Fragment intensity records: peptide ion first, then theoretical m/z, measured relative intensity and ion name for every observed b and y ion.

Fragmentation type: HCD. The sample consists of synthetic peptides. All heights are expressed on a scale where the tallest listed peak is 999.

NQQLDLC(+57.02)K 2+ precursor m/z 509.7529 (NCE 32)
147.113 -- 490 [y1]
243.109 -- 689 [b2]
307.143 -- 789 [y2]
371.167 -- 240 [b3]
420.228 -- 639 [y3]
535.254 -- 899 [y4]
599.278 -- 50 [b5]
648.339 -- 999 [y5]
776.397 -- 849 [y6]
904.456 -- 70 [y7]

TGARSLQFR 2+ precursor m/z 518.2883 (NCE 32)
159.076 -- 414 [b2]
175.119 -- 999 [y1]
230.114 -- 131 [b3]
322.187 -- 182 [y2]
357.698 -- 101 [b7 2+]
386.215 -- 222 [b4]
403.735 -- 50 [y6 2+]
439.254 -- 81 [y7 2+]
450.246 -- 282 [y3]
467.764 -- 131 [y8 2+]
473.247 -- 111 [b5]
563.330 -- 252 [y4]
586.331 -- 282 [b6]
650.362 -- 818 [y5]
714.389 -- 726 [b7]
861.458 -- 464 [b8]

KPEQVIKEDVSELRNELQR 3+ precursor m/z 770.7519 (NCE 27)
175.119 -- 444 [y1]
226.155 -- 444 [b2]
355.198 -- 111 [b3]
416.262 -- 111 [y3]
464.770 -- 444 [y7 2+]
582.325 -- 222 [b5]
622.341 -- 999 [y10 2+]
679.855 -- 222 [y11 2+]
695.409 -- 55 [b6]
744.376 -- 277 [y12 2+]
808.424 -- 444 [y13 2+]
864.966 -- 666 [y14 2+]
914.500 -- 500 [y15 2+]
947.997 -- 111 [b16 2+]
978.529 -- 555 [y16 2+]
1043.050 -- 666 [y17 2+]
1067.573 -- 166 [b9]
1068.568 -- 166 [b18 2+]
1091.577 -- 777 [y18 2+]

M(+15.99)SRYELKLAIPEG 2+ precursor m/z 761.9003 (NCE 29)
205.082 -- 30 [y2]
302.135 -- 999 [y3]
415.219 -- 50 [y4]
462.734 -- 30 [b7 2+]
519.276 -- 70 [b8 2+]
554.795 -- 200 [b9 2+]
611.337 -- 140 [b10 2+]
659.863 -- 30 [b11 2+]
683.282 -- 50 [b5]
724.384 -- 30 [b12 2+]
796.366 -- 110 [b6]
924.461 -- 50 [b7]
1037.545 -- 40 [b8]
1108.582 -- 90 [b9]
1221.666 -- 440 [b10]

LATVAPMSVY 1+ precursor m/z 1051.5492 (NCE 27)
182.081 -- 20 [y1]
185.128 -- 20 [b2]
286.176 -- 50 [b3]
368.182 -- 40 [y3]
385.245 -- 70 [b4]
456.282 -- 110 [b5]
499.222 -- 20 [y4]
553.334 -- 40 [b6]
596.275 -- 999 [y5]
667.312 -- 220 [y6]
684.375 -- 30 [b7]
771.407 -- 40 [b8]
870.475 -- 40 [b9]

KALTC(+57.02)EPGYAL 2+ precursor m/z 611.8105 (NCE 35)
132.102 -- 709 [y1]
200.139 -- 40 [b2]
203.139 -- 789 [y2]
313.223 -- 120 [b3]
366.202 -- 40 [y3]
414.271 -- 80 [b4]
429.213 -- 30 [b8 2+]
520.277 -- 160 [y5]
574.302 -- 80 [b5]
703.344 -- 500 [b6]
800.397 -- 20 [b7]
857.419 -- 999 [b8]
1020.482 -- 460 [b9]
1091.519 -- 130 [b10]

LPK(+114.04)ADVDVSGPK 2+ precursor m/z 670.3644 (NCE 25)
211.144 -- 30 [b2]
244.166 -- 20 [y2]
301.187 -- 20 [y3]
388.219 -- 20 [y4]
453.282 -- 120 [b3]
487.287 -- 50 [y5]
524.319 -- 30 [b4]
565.296 -- 150 [y10 2+]
602.314 -- 20 [y6]
613.822 -- 999 [y11 2+]
639.346 -- 20 [b5]
701.383 -- 30 [y7]
738.414 -- 10 [b6]
816.410 -- 60 [y8]
853.441 -- 30 [b7]
887.447 -- 170 [y9]
952.510 -- 10 [b8]
1129.585 -- 80 [y10]

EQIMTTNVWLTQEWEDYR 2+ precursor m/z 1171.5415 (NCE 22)
175.119 -- 74 [y1]
258.108 -- 74 [b2]
338.182 -- 148 [y2]
371.193 -- 148 [b3]
453.209 -- 111 [y3]
582.252 -- 148 [y4]
603.281 -- 74 [b5]
768.331 -- 185 [y5]
897.374 -- 148 [y6]
917.440 -- 481 [b8]
1025.432 -- 259 [y7]
1042.991 -- 74 [y16 2+]
1103.519 -- 148 [b9]
1126.480 -- 629 [y8]
1216.603 -- 74 [b10]
1239.564 -- 407 [y9]
1317.651 -- 74 [b11]
1425.643 -- 999 [y10]
1524.712 -- 185 [y11]
1638.755 -- 185 [y12]
1739.802 -- 185 [y13]
1840.850 -- 148 [y14]
1971.891 -- 74 [y15]

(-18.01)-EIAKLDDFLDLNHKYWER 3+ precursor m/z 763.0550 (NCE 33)
175.119 -- 490 [y1]
225.123 -- 40 [b2]
296.160 -- 50 [b3]
304.162 -- 130 [y2]
391.203 -- 50 [y5 2+]
424.255 -- 110 [b4]
459.733 -- 450 [y6 2+]
490.241 -- 370 [y3]
516.754 -- 170 [y7 2+]
537.340 -- 519 [b5]
573.296 -- 420 [y8 2+]
630.810 -- 230 [y9 2+]
652.366 -- 230 [b6]
653.304 -- 999 [y4]
687.352 -- 170 [y10 2+]
753.883 -- 30 [b13 2+]
760.886 -- 370 [y11 2+]
767.393 -- 240 [b7]
781.399 -- 829 [y5]
817.930 -- 90 [b14 2+]
818.399 -- 340 [y12 2+]
875.913 -- 709 [y13 2+]
899.462 -- 30 [b15 2+]
914.462 -- 110 [b8]
918.458 -- 470 [y6]
932.455 -- 669 [y14 2+]
996.502 -- 100 [y15 2+]
1027.546 -- 40 [b9]
1032.021 -- 30 [y16 2+]
1032.501 -- 390 [y7]
1142.573 -- 190 [b10]
1145.585 -- 170 [y8]
1255.657 -- 20 [b11]
1260.612 -- 230 [y9]
1369.700 -- 60 [b12]
1373.696 -- 70 [y10]
1520.765 -- 20 [y11]

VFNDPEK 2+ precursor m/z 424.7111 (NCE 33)
147.113 -- 210 [y1]
247.144 -- 60 [b2]
276.155 -- 70 [y2]
373.208 -- 999 [y3]
488.235 -- 120 [y4]
602.278 -- 330 [y5]
749.346 -- 450 [y6]

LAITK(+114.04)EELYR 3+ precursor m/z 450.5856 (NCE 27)
175.119 -- 160 [y1]
185.128 -- 599 [b2]
226.137 -- 10 [y3 2+]
298.213 -- 50 [b3]
338.182 -- 320 [y2]
399.260 -- 40 [b4]
450.245 -- 20 [b7 2+]
451.266 -- 509 [y3]
476.248 -- 340 [y6 2+]
526.772 -- 999 [y7 2+]
580.309 -- 400 [y4]
583.314 -- 519 [y8 2+]
618.833 -- 250 [y9 2+]
641.398 -- 10 [b5]
709.352 -- 500 [y5]
770.441 -- 10 [b6]
899.483 -- 20 [b7]
951.489 -- 170 [y6]
1052.537 -- 200 [y7]

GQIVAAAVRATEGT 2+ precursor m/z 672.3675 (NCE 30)
120.066 -- 60 [y1]
177.087 -- 20 [y2]
186.087 -- 949 [b2]
299.171 -- 679 [b3]
306.130 -- 30 [y3]
398.240 -- 130 [b4]
469.277 -- 90 [b5]
523.285 -- 20 [y11 2+]
540.314 -- 70 [b6]
611.351 -- 30 [b7]
634.315 -- 180 [y6]
733.384 -- 210 [y7]
804.421 -- 360 [y8]
866.521 -- 40 [b9]
875.458 -- 579 [y9]
937.558 -- 20 [b10]
946.495 -- 999 [y10]
1038.605 -- 80 [b11]
1045.564 -- 639 [y11]
1158.648 -- 160 [y12]
1167.648 -- 50 [b12]